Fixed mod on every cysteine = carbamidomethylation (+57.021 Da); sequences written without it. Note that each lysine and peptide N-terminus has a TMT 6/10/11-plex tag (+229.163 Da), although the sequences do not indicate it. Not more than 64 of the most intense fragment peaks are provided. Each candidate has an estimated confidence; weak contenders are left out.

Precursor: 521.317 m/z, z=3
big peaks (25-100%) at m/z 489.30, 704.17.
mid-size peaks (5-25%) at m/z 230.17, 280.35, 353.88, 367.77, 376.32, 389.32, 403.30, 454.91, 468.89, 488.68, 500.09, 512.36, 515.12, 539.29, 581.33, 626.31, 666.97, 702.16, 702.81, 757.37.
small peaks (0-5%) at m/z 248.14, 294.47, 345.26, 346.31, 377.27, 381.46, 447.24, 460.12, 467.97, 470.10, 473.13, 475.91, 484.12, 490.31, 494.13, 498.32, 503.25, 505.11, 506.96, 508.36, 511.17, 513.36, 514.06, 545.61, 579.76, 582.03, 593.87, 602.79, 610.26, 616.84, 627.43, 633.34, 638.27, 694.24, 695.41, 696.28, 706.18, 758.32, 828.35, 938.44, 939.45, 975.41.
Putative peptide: KFAMSYK (firm)
Mods: only the fixed ones
Calculated mass: 1560.9307 Da
Protein's organism: Paratrimastix pyriformis
Neutral mass: 1560.929 Da
Fragment matches:
376.32 → y1
539.29 → y2
626.31 → y3
757.37 → y4
828.35 → y5
975.41 → y6
403.30 → b3²⁺
468.89 → b4²⁺
512.36 → b5²⁺
593.87 → b6²⁺
377.27 → y1 isotope
627.43 → y3 isotope
758.32 → y4 isotope

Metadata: Organism: Paratrimastix pyriformis. Proteins were cut into peptides with trypsin. Run on Orbitrap Fusion, fragmented with CID. The fragment scans are low resolution (about ±0.5 m/z).